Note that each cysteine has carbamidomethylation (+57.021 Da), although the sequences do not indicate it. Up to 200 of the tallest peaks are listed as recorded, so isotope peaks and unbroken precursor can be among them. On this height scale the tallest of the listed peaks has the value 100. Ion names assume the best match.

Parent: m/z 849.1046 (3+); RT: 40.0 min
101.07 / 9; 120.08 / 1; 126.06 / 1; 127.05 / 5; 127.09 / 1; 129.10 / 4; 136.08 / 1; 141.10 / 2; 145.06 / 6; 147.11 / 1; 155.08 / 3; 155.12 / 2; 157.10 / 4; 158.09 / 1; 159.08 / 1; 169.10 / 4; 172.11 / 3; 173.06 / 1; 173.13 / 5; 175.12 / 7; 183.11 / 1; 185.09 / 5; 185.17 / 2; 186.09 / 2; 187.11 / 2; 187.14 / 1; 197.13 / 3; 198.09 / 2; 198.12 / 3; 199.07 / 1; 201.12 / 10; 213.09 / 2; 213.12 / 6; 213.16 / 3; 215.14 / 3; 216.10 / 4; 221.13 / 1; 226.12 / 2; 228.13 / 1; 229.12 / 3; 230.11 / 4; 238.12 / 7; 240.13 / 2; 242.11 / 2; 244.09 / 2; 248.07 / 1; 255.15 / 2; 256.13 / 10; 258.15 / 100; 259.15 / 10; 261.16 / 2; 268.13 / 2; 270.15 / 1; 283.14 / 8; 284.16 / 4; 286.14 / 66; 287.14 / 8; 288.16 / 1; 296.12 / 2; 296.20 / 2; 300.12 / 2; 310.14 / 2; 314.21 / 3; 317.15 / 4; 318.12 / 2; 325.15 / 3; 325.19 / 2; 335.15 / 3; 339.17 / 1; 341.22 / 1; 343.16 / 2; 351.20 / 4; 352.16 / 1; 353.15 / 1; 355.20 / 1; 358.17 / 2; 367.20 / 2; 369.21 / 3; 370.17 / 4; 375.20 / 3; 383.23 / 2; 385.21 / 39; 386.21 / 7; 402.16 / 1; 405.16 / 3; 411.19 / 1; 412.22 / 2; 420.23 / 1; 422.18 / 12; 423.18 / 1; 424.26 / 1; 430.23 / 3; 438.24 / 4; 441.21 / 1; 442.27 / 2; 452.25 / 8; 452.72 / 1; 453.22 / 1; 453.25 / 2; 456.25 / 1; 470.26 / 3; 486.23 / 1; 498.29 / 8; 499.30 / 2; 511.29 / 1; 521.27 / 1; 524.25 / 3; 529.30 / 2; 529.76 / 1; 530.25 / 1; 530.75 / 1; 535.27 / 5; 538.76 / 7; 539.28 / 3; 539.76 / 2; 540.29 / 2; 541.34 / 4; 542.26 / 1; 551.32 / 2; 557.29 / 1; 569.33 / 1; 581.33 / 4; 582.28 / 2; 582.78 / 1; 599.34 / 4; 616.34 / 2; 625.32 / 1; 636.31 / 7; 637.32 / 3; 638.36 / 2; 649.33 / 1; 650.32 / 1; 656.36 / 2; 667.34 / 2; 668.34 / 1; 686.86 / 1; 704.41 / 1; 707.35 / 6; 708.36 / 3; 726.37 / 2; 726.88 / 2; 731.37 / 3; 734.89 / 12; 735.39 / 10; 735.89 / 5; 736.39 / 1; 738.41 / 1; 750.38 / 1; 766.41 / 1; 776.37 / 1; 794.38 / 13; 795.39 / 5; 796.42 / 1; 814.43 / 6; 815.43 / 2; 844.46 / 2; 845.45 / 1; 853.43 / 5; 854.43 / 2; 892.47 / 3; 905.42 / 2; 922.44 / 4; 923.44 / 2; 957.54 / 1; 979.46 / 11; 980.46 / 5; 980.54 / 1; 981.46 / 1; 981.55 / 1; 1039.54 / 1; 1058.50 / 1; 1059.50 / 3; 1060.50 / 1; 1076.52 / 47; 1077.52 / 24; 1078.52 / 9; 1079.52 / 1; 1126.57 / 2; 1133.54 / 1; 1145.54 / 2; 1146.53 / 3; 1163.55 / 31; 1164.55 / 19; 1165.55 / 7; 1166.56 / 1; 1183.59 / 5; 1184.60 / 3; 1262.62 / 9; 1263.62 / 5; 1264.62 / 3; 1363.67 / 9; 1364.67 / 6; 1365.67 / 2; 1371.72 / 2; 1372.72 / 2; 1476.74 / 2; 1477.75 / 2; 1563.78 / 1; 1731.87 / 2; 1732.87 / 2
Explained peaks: 175.12 y(1), 335.15 y(2), 422.18 y(3), 535.27 y(4), 636.31 y(5), 707.35 y(6), 794.38 y(7), 922.44 y(8), 979.46 y(9), 1076.52 y(10), 538.76 y(10)^2, 1163.55 y(11), 582.28 y(11)^2, 1262.62 y(12), 1363.67 y(13), 1476.74 y(14), 1563.78 y(15), 1731.87 y(17), 173.06 b(2), 286.14 b(3), 385.21 b(4), 498.29 b(5), 599.34 b(6), 814.43 b(8), 158.09 y(1)-NH3, 318.12 y(2)-NH3, 405.16 y(3)-NH3, 776.37 y(7)-H2O, 905.42 y(8)-NH3, 452.72 y(8)-H2O^2, 453.22 y(8)-NH3^2, 1058.50 y(10)-H2O, 1059.50 y(10)-NH3, 529.76 y(10)-H2O^2, 530.25 y(10)-NH3^2, 1145.54 y(11)-H2O, 1146.53 y(11)-NH3, 268.13 b(3)-H2O, 367.20 b(4)-H2O, 581.33 b(6)-H2O, 796.42 b(8)-H2O, 145.06 a(2), 258.15 a(3), 127.09 int. PG-CO, 141.10 int. PA-CO, 155.08 int. PG, 157.10 int. SP-CO, 159.08 int. AS, 169.10 int. PA, 173.13 int. SL-CO, 183.11 int. SL-H2O, 185.09 int. SP, 185.17 int. IV-CO, 186.09 int. GQ, 187.11 int. VS, 187.14 int. LT-CO, 197.13 int. LT-H2O, 198.09 int. QS-H2O, 201.12 int. SL, 213.16 int. IV, 215.14 int. LT, 216.10 int. QS, 229.12 int. DI, 230.11 int. TQ, 238.12 int. SPA-H2O, 242.11 int. SPG, 248.07 int. SC, 256.13 int. SPA, 270.15 int. TVS-H2O, 283.14 int. PGQ, 284.16 int. VSP, 288.16 int. TVS, 296.20 int. VLT-H2O, 314.21 int. VLT, 317.15 int. TQS, 343.16 int. SPAS, 369.21 int. PASL, 370.17 int. SPGQ, 430.23 int. LTQS, 441.21 int. PGQSA, 442.27 int. VLTQ, 470.26 int. PASLT, 542.26 int. PGQSAT, 569.33 int. PASLTV, 101.07 immonium Q, 259.15 a(3)+i, 287.14 b(3)+i, 386.21 b(4)+i, 423.18 y(3)+i, 499.30 b(5)+i, 530.75 y(10)-NH3^2+i, 582.78 y(11)^2+i, 637.32 y(5)+i, 708.36 y(6)+i, 795.39 y(7)+i, 815.43 b(8)+i, 923.44 y(8)+i, 980.46 y(9)+i, 981.46 y(9)+2i, 1060.50 y(10)-NH3+i, 1077.52 y(10)+i, 1078.52 y(10)+2i, 1079.52 y(10)+3i, 1164.55 y(11)+i, 1165.55 y(11)+2i, 1166.56 y(11)+3i, 1263.62 y(12)+i, 1264.62 y(12)+2i, 1364.67 y(13)+i, 1365.67 y(13)+2i, 1477.75 y(14)+i, 1732.87 y(17)+i
Call: GDIVLTQSPASLTVSPGQSATISCR
Reliability: confident, 99%
Mods: only the fixed ones
Formula: C106H181N31O39S
Theoretical neutral mass: 2544.2854 Da
Precursor error: +2.6 ppm
Cleavages seen: 21 of 24
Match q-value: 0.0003
Protein: Ig-like domain-containing protein (F6TED1)
Location: 20-44
Species: Equus caballus
Observed mass: 2544.292 Da

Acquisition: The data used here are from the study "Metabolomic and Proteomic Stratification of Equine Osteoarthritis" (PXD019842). This one is from Equus caballus. Conditions of this sample: material: synovial fluid; extract: native (no depletion). Protease: trypsin. Measurements were performed with Q Exactive as the instrument.